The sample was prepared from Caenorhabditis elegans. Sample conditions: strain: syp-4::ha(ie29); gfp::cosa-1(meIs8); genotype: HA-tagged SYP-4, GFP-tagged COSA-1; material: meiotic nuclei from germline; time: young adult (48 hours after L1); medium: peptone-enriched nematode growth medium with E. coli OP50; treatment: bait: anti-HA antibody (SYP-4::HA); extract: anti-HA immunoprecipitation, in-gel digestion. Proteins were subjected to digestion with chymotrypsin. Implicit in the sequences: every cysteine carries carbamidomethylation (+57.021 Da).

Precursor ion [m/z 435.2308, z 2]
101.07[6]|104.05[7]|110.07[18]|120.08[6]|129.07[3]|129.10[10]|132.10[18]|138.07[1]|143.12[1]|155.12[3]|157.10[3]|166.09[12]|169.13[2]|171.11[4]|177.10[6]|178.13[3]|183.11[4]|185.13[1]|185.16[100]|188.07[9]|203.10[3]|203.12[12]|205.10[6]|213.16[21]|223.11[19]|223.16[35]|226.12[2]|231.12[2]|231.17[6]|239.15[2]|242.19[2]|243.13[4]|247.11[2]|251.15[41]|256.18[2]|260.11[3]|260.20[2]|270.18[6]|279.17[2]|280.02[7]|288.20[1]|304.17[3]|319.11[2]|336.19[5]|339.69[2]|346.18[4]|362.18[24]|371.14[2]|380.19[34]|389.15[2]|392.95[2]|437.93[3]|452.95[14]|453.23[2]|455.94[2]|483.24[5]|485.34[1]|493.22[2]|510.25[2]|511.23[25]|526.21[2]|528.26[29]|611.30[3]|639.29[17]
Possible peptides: {"HIEMQVL": "99%"}
Mods: none
Formula: C38H64N10O11S
Monoisotopic mass: 868.4477 Da
Matched intensity: 46%
Bonds covered: 5 of 6
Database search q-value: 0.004
Source protein: Propionyl-CoA carboxylase alpha chain, mitochondrial (pcca-1, Q19842)
Residues: 255-261
Species: Caenorhabditis elegans
Cleavage: one end was not made by the enzyme
Explained peaks: immonium Q 101.07 | immonium M 104.05 | immonium H 110.07 | y1 132.10 | y2-H2O 213.16 | a2 223.16 | y2 231.17 | b4-H2O^2 247.11 | b2 251.15 | b3-H2O 362.18 | int EMQ-H2O 371.14 | b3 380.19 | int EMQ 389.15 | a4 483.24 | b4-H2O 493.22 | b4 511.23 | a5 611.30 | b5 639.29